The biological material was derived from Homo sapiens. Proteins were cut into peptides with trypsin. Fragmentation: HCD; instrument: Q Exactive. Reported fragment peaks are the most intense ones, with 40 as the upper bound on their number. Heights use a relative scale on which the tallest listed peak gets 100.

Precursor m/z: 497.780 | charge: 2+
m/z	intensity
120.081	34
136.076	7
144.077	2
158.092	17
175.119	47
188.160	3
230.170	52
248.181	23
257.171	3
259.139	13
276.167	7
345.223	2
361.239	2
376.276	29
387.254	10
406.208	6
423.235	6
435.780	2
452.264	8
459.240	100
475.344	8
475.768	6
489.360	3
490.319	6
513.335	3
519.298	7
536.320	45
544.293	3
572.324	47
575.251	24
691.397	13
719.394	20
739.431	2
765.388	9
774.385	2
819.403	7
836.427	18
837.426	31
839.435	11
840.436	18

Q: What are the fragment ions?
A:
mz,ion
175.119,y1
276.167,y2
423.235,y3
536.320,y4
459.240,b3
572.324,b4
719.394,b5
158.092,y1-NH3
259.139,y2-NH3
406.208,y3-NH3
519.298,y4-NH3
691.397,a5
120.081,imm F
230.170,cleaved tag

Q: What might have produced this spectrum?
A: [+229.1629]-GGDLFTR
Posterior probability: 0.95

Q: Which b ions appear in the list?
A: b3, b4 and b5.

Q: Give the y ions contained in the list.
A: y1, y2, y3 and y4.

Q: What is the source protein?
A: Ribosomal protein S6 kinase alpha-1 (RPS6KA1, Q15418), residues 146 to 152; it is shared, with other genes numbering 2.